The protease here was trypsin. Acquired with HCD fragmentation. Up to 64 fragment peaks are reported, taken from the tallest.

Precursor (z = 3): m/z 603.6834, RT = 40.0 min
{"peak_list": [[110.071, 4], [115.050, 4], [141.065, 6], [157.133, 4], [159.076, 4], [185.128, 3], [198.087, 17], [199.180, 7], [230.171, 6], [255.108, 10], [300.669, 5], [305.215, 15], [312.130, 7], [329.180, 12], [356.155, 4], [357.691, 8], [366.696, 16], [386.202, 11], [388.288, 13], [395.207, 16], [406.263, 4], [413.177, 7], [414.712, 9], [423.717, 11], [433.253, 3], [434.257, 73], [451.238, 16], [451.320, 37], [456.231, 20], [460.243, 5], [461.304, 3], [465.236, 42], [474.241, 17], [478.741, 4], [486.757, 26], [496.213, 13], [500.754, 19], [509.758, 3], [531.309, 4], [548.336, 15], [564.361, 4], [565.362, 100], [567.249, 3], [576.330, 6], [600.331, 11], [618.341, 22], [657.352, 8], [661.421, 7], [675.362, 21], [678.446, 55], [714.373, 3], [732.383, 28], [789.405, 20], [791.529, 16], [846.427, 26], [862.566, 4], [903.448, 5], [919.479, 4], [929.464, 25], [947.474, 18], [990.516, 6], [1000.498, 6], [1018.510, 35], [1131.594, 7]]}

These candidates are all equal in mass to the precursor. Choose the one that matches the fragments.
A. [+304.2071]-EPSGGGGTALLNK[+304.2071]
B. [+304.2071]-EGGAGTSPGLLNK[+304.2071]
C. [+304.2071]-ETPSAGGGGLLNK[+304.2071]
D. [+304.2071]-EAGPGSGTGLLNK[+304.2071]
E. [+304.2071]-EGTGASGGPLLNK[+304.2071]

Selected: A, [+304.2071]-EPSGGGGTALLNK[+304.2071].

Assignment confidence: high
Peak labels:
GG internal 115.050
GT-18 internal 141.065
AL-28 internal 157.133
GT internal 159.076
AL internal 185.128
cleaved tag 305.215
PSGGG internal 356.155
a1 406.263
PSGGGG internal 413.177
b1 434.257
y1 451.320
b2 531.309
y2-17 548.336
y2 565.362
b3-18 600.331
b3 618.341
b4-18 657.352
y3-17 661.421
b4 675.362
y3 678.446
b5-18 714.373
b5 732.383
b6 789.405
y4 791.529
b7 846.427
y5 862.566
a8 919.479
b8-18 929.464
b8 947.474
a9 990.516
b9-18 1000.498
b9 1018.510
b10 1131.594